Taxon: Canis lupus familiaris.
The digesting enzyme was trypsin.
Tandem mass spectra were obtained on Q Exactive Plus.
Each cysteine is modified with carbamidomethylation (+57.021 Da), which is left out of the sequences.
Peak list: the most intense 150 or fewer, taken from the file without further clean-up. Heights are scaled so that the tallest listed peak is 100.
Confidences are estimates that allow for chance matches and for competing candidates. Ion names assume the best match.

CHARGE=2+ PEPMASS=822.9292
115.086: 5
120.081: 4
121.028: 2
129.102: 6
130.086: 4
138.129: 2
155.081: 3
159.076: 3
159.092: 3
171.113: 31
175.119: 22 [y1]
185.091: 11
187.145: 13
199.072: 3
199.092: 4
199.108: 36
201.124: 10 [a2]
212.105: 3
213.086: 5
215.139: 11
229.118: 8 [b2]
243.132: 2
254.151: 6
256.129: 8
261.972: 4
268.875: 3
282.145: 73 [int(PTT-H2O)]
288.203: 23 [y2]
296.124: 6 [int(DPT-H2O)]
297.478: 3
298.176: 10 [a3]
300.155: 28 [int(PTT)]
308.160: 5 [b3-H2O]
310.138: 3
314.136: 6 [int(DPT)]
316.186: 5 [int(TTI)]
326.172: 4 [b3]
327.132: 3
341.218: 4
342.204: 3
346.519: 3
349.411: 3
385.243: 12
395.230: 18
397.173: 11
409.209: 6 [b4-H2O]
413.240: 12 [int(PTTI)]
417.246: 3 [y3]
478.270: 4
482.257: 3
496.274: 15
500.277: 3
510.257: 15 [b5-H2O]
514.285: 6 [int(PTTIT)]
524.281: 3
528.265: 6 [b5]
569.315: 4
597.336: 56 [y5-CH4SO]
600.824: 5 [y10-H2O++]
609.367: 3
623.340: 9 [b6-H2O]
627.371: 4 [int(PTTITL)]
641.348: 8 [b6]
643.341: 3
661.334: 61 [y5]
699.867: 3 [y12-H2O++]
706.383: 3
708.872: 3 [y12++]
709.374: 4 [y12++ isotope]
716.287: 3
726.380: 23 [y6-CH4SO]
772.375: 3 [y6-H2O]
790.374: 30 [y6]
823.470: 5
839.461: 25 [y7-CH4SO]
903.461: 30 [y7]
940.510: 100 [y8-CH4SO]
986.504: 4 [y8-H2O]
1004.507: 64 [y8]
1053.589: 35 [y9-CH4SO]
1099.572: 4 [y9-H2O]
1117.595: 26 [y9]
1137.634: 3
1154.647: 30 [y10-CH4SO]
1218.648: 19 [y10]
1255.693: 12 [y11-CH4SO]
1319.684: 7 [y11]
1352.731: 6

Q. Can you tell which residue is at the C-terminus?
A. Arginine [R].

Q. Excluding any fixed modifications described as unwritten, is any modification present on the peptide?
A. Yes, it carries oxidation on M11.

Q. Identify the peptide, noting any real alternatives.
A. LDPTTITLEPM(ox)EIR (confidence 99%)

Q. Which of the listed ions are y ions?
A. y1, y2, y3, y5, y6, y7, y8, y9, y10, y11 and y12.

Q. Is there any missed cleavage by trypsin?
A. No missed cleavages.

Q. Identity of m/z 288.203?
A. The peak at m/z 288.203 is the ion y2, which here means the last 2 residues (IR), charge 1+.